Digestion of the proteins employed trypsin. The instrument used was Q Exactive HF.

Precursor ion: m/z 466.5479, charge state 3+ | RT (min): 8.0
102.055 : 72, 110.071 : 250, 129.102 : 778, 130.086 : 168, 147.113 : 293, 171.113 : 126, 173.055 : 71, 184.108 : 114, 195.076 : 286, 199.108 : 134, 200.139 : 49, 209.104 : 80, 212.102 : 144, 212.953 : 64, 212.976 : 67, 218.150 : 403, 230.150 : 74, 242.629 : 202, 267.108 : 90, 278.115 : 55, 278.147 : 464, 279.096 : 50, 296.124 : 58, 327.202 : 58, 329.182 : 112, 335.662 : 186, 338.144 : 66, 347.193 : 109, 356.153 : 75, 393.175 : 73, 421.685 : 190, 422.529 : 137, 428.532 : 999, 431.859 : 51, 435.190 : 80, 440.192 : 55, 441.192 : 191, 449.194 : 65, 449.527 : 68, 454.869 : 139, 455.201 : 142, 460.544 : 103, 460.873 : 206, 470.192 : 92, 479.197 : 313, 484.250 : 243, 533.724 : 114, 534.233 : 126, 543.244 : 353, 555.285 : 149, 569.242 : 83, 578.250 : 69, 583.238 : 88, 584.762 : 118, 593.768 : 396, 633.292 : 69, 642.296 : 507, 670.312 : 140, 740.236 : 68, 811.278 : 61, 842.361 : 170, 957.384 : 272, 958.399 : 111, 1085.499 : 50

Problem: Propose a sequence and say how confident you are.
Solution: NPTKDGDDAHEAK (99%)

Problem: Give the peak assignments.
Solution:
147.113: y1
218.150: y2
347.193: y3
484.250: y4
242.629: y4++
555.285: y5
278.147: y5++
670.312: y6
335.662: y6++
393.175: y7++
842.361: y8
421.685: y8++
957.384: y9
479.197: y9++
543.244: y10++
593.768: y11++
642.296: y12++
428.532: y12+++
212.102: b2
129.102: y1-H2O
130.086: y1-NH3
200.139: y2-H2O
329.182: y3-H2O
470.192: y9-H2O++
584.762: y11-H2O++
633.292: y12-H2O++
195.076: b2-NH3
296.124: b3-NH3
356.153: b7-NH3++
184.108: a2
460.544: precursor-H2O+++
460.873: precursor-NH3+++
171.113: internal-PT-CO
173.055: internal-DG
199.108: internal-PT
209.104: internal-AH
230.150: internal-TK
267.108: internal-HE
327.202: internal-PTK
338.144: internal-AHE
102.055: immonium E
110.071: immonium H